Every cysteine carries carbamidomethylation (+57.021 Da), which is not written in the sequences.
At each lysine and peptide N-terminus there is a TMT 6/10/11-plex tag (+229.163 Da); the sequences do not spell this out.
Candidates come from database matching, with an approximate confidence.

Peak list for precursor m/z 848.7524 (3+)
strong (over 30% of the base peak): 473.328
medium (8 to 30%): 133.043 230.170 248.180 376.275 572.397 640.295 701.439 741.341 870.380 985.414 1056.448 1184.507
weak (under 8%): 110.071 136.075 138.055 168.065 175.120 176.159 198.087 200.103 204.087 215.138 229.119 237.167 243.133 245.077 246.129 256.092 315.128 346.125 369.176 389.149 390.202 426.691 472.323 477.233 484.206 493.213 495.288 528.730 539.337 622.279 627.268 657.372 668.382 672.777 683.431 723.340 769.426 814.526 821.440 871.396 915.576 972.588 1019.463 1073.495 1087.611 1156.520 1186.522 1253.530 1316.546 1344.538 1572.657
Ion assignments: y(1)+ = 376.275; y(2)+ = 473.328; y(2)++ = 237.167; y(3)+ = 572.397; y(4)+ = 701.439; y(5)+ = 814.526; y(6)+ = 915.576; y(7)+ = 972.588; y(8)+ = 1087.611; b(1)+ = 390.202; b(2)+ = 477.233; b(3)+ = 640.295; b(4)+ = 741.341; b(5)+ = 870.380; b(6)+ = 985.414; b(7)+ = 1056.448; b(8)+ = 1184.507; b(9)+ = 1344.538; b(11)+ = 1572.657; y(4)-H2O+ = 683.431; b(3)-H2O+ = 622.279; b(4)-H2O+ = 723.340; a(8)+ = 1156.520; a(9)+ = 1316.546; internal-AQ = 200.103; internal-TI = 215.138; internal-ID = 229.119; internal-IE = 243.133; internal-ED = 245.077; internal-DAQ = 315.128; internal-TED = 346.125; internal-CID = 389.149; C(cam) immonium = 133.043; Y immonium = 136.075; intact tag = 230.170
Candidate peptides:
  CSYTEDAQCIDGTIEVPK, firm, 99%
PTMs: only the fixed ones
Monoisotopic mass: 2543.2289 Da
Share of listed intensity explained: 75%
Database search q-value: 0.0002
Observed mass: 2543.235 Da

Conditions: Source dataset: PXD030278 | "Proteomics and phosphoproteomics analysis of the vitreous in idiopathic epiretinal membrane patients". The analysed material came from Homo sapiens. Sample details: material: vitreous humor. The digesting enzyme was trypsin. MS2 spectra: HCD, acquired on Orbitrap Exploris 480.